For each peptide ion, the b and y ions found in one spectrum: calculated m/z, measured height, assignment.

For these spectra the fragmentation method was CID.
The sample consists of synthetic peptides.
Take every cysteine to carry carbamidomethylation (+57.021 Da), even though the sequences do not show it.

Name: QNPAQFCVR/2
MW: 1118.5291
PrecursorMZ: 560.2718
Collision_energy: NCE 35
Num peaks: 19
175.119 68 y1
243.109 239 b2
274.187 84 y2
291.147 5 y4++
340.162 21 b3
355.176 18 y5++
411.199 105 b4
434.218 427 y3
439.221 809 y7++
496.243 128 y8++
539.257 55 b5
581.286 951 y4
686.326 44 b6
709.345 394 y5
780.382 62 y6
846.356 32 b7
877.435 999 y7
945.425 63 b8
991.478 29 y8

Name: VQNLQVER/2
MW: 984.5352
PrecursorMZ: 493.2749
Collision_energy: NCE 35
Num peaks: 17
175.119 50 y1
228.134 404 b2
266.148 1 y4++
304.162 149 y2
322.690 2 y5++
342.177 109 b3
379.711 8 y6++
403.230 194 y3
443.741 187 y7++
455.261 133 b4
531.289 310 y4
583.320 62 b5
644.373 206 y5
682.388 58 b6
758.416 999 y6
811.431 47 b7
886.474 19 y7

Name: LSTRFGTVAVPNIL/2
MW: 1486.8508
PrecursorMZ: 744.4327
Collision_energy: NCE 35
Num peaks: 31
245.186 4 y2
302.171 1 b3
359.229 4 y3
382.208 3 b7++
456.282 570 y4
458.272 15 b4
467.261 2 b9++
516.795 4 b10++
555.350 86 y5
565.322 8 b11++
593.851 9 y11++
605.341 13 b5
622.343 48 b12++
626.387 40 y6
644.375 13 y12++
662.362 21 b6
678.885 409 b13++
725.456 19 y7
763.410 16 b7
826.503 6 y8
862.478 102 b8
883.525 7 y9
933.515 105 b9
1030.593 9 y10
1032.584 999 b10
1129.636 4 b11
1186.694 2 y11
1243.679 11 b12
1287.742 2 y12
1356.763 1 b13
1374.774 1 y13

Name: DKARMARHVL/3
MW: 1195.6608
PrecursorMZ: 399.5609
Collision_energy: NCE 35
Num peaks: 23
132.102 95 y1
158.087 10 b3++
231.170 105 y2
236.137 22 b4++
244.129 54 b2
298.187 96 y5++
315.166 31 b3
337.176 67 b6++
363.708 143 y6++
368.229 148 y3
415.227 16 b7++
441.758 103 y7++
471.267 64 b4
477.277 999 y8++
483.756 424 b8++
524.330 318 y4
533.290 362 b9++
541.324 260 y9++
595.367 17 y5
602.308 21 b5
726.408 17 y6
829.446 9 b7
966.505 4 b8

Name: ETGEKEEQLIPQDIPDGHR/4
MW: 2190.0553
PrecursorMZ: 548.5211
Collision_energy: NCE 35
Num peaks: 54
162.080 2 y4+++
175.119 15 y1
185.103 5 y3++
194.431 2 y5+++
231.098 5 b2
232.126 2 y6+++
270.468 5 y7+++
273.132 1 b5++
288.119 11 b3
291.143 50 y5++
312.178 34 y2
313.154 5 y8+++
345.505 105 y9+++
347.685 39 y6++
369.199 18 y3
383.200 26 y10+++
402.175 14 b7++
417.162 17 b4
420.895 13 y11+++
463.581 24 y12+++
466.204 15 b8++
469.228 14 y8++
484.226 36 y4
517.754 999 y9++
522.746 24 b9++
574.296 110 y10++
579.288 36 b10++
581.279 83 y5
592.308 31 y15+++
630.838 95 y11++
635.322 16 y16+++
654.329 86 y17+++
672.988 10 b18+++
674.299 28 b6
688.012 11 y18+++
694.363 35 y6
694.868 35 y12++
749.357 48 b13++
759.389 10 y13++
803.342 10 b7
805.899 11 b14++
809.390 8 y7
823.910 2 y14++
854.425 4 b15++
931.400 4 b8
937.449 2 y8
940.450 2 b17++
952.479 1 y16++
980.990 1 y17++
1034.501 1 y9
1044.484 7 b9
1147.585 1 y10
1157.568 11 b10
1254.621 1 b11